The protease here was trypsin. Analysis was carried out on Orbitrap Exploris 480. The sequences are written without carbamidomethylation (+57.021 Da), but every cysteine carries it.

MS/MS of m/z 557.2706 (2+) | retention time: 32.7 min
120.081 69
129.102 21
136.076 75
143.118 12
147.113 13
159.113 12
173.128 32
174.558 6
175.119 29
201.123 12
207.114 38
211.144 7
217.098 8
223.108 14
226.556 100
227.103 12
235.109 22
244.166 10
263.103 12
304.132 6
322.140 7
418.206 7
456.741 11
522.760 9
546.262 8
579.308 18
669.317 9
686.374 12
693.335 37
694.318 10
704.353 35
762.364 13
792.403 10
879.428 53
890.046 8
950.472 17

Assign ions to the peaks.
y1 +R 175.12 | y3 +QD 418.21 | y4 +Q 546.26 | y5 +F 693.34 | y6 +V 792.40 | y7 +S 879.43 | y8 +A 950.47 | b2 +YA 235.11 | b3 +S 322.14 | b2-18 217.10 | b3-18 304.13 | a2 207.11 | immonium F 120.08 | immonium Y 136.08

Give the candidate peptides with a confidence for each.
YASVFQQDR (confident)

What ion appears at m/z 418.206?
That peak, m/z 418.206, is y3: the last 3 residues (QDR), charge 1+.

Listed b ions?
b2 and b3.